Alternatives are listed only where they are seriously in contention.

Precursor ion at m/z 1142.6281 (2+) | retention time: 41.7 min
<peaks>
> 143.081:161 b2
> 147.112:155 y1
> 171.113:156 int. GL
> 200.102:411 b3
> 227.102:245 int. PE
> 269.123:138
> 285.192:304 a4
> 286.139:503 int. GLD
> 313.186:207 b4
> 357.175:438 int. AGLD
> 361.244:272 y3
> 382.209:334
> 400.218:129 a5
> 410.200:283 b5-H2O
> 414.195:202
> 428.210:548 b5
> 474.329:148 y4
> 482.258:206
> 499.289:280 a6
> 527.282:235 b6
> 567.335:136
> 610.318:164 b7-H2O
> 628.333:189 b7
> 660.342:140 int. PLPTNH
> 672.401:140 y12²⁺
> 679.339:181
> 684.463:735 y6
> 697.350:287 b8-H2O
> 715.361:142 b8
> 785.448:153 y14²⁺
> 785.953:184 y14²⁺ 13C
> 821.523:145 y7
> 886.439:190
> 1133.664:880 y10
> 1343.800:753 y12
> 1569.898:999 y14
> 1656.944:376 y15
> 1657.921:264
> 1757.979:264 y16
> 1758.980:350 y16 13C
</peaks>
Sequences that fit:
* AAGLDVTSPEPLPTNHPLLTLK (99%)
PTMs: none
Precursor mass error: -2.5 ppm
Backbone bonds with an ion: 14 of 21
From protein: Glyoxylate reductase/hydroxypyruvate reductase (GRHPR, Q9UBQ7)
Precursor neutral mass: 2283.242 Da

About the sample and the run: Species sampled: Homo sapiens. Sample details: run type: fraction series; strain: HCCLM3; material: cells; health: hepatocellular carcinoma; method: Q Exactive, data-dependent LC-MS/MS. Fragmentation mode: HCD.